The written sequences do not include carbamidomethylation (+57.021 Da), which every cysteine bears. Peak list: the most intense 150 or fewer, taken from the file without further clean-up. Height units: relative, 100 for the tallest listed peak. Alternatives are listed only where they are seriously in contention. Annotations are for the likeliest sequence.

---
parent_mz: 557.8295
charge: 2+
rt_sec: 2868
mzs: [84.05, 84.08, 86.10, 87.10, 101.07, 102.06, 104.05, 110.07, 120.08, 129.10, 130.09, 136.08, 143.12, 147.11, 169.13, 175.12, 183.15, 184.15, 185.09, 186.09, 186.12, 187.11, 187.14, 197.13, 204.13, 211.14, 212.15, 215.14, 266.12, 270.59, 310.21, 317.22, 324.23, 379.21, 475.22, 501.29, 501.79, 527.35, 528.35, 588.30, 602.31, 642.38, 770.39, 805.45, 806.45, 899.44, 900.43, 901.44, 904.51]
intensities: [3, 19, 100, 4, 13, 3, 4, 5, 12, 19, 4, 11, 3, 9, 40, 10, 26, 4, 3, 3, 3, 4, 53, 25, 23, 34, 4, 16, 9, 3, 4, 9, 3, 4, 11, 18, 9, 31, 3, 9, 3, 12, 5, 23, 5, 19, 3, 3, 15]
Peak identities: 147.11 [y1 +K] | 204.13 [y2 +G] | 317.22 [y3 +I] | 527.35 [y5 +PL] | 642.38 [y6 +D] | 805.45 [y7 +Y] | 904.51 [y8 +V] | 501.29 [y9²⁺ +P] | 211.14 [b2 +LP] | 310.21 [b3 +V] | 588.30 [b5 +YD] | 129.10 [y1-H2O] | 130.09 [y1-NH3] | 186.12 [y2-H2O] | 187.11 [y2-NH3] | 183.15 [a2] | 169.13 [internal PV-CO] | 197.13 [internal PV] | 324.23 [internal PLI] | 475.22 [internal PVYD] | 84.08 [imm K-NH3] | 86.10 [imm L/I] | 136.08 [imm Y] | 87.10 [imm L/I isotope] | 184.15 [a2 isotope] | 212.15 [b2 isotope] | 501.79 [y9²⁺ isotope] | 528.35 [y5 isotope] | 806.45 [y7 isotope]
Potential peptides:
1) LPVYDPLIGK (high, 99%)
Molecular formula: C54H87N11O14 | Precursor mass error: +0.9 ppm | Cleavages seen: 8 of 9 | From protein: Prolyl endopeptidase family (CCNA_03801, A0A0H3CCK4) | Taxon: Caulobacter vibrioides | Observed mass: 1113.644 Da

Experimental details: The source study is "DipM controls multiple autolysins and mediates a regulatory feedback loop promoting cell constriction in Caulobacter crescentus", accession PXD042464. Organism: Caulobacter vibrioides. Sample details: strain: NA1000 derivative; material: cells; extract: anti-FLAG co-immunoprecipitation after formaldehyde crosslinking. Digestion was done with trypsin. Spectra were acquired by HCD fragmentation; the instrument was Q Exactive Plus.